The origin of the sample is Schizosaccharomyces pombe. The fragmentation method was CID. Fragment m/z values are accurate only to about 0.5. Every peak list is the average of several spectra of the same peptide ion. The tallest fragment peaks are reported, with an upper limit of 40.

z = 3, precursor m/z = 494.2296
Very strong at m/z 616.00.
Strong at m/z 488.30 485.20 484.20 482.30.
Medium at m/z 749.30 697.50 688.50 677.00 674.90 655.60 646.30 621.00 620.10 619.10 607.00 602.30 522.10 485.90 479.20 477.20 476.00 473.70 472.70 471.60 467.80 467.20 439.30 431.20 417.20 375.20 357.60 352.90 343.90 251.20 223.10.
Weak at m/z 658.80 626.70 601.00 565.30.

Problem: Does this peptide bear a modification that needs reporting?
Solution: No, nothing to report.

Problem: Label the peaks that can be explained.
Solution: {"602.30": "y4", "749.30": "y5", "565.30": "y9(2+)", "616.00": "y10(2+)", "697.50": "y11(2+)", "251.20": "b2", "688.50": "y11-H2O(2+)", "357.60": "b7-H2O(2+)", "223.10": "a2", "488.30": "parent-H2O(3+)"}

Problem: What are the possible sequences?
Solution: SYTSHGVFYYEK (confidence 99%)